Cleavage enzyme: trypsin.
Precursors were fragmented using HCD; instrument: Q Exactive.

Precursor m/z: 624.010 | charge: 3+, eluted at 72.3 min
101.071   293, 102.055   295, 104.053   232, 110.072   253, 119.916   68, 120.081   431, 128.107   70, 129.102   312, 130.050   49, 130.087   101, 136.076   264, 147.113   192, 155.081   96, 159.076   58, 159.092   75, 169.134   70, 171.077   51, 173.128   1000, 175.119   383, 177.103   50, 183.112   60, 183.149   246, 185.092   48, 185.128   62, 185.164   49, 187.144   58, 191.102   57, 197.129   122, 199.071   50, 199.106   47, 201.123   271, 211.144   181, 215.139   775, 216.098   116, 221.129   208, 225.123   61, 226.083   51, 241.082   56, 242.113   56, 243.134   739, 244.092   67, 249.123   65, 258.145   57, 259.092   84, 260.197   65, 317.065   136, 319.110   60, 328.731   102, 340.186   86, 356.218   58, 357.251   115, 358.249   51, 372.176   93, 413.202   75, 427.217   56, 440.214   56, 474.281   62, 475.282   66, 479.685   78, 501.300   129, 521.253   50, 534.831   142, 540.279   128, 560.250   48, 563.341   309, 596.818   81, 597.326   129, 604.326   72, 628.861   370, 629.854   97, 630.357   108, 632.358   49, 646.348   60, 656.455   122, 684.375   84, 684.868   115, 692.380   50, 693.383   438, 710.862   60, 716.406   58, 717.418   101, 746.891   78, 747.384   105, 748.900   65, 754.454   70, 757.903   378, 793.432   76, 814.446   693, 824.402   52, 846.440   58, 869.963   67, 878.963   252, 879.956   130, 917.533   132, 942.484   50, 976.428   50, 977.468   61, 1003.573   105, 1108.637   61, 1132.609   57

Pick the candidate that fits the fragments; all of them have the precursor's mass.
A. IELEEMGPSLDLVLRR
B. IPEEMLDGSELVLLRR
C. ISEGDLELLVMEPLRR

IELEEMGPSLDLVLRR, labeled A.

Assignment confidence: 0.99
Fragment matches:
a2+: 215.139
b2+: 243.134
y14++: 814.446
y12++: 693.383
y1+: 175.119
y13++: 757.903
y11++: 628.861
y10++: 563.341
Imm-E: 102.055
y15++: 878.963
Imm-M: 104.053
y9++: 534.831
y5+: 656.455
y12-NH3++: 684.868
y5++: 328.731
int(ELE): 372.176
y12-H2O++: 684.375
int(PSLD): 413.202
y6-NH3+: 754.454
y15-H2O++: 869.963
y13-H2O++: 748.900
y10-NH3+: 1108.637
b2-H2O+: 225.123
b3+: 356.218
int(GPS): 242.113